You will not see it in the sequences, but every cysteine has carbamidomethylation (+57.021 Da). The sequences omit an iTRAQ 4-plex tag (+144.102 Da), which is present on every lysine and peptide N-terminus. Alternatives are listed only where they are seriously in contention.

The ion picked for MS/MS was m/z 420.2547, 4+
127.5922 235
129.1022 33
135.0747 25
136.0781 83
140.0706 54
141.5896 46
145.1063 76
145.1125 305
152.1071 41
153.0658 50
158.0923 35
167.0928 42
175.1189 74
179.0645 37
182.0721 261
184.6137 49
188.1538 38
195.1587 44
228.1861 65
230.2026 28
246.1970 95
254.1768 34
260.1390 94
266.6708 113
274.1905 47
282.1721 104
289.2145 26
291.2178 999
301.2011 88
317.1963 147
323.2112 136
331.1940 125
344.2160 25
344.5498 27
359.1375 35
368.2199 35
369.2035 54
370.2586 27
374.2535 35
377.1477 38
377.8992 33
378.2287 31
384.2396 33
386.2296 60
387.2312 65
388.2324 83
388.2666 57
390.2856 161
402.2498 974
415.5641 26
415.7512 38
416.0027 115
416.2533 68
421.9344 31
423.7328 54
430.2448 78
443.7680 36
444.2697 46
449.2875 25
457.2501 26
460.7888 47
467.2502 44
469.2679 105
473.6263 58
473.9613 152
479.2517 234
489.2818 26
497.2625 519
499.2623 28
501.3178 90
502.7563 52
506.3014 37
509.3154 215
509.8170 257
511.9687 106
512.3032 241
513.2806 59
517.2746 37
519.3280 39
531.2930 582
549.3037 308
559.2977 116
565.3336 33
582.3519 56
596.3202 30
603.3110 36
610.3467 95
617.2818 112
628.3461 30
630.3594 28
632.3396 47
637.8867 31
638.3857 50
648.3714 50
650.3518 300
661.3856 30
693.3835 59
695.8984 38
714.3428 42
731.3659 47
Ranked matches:
  DKEPKEEVK - 99%
Elemental formula: C63[13C]12H128N16[15N]4O22
Matched intensity: 33%
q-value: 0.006
From protein: Caldesmon (CALD1, Q05682)
Location: 471-479
Species: Homo sapiens
Neutral mass: 1676.990 Da
Peak assignments:
291.2178,y1
390.2856,y2
519.3280,y3
648.3714,y4
460.7888,y5++
509.3154,y6++
473.6263,y8+++
260.1390,b1
266.6708,b2++
661.3856,b3
331.1940,b3++
344.2160,b5+++
387.2312,b6+++
430.2448,b7+++
274.1905,y1-NH3
501.3178,y3-H2O
630.3594,y4-H2O
415.7512,precursor-H2O++++
416.0027,precursor-NH3++++
513.2806,int. KEE-H2O
531.2930,int. KEE
628.3461,int. EPKE
344.5498,b5+++ iso1
416.2533,precursor-NH3++++ iso1
509.8170,y6++ iso1

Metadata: Sample source (organism): Homo sapiens. Proteolysis: trypsin. Note that the data were acquired on LTQ Orbitrap with HCD fragmentation.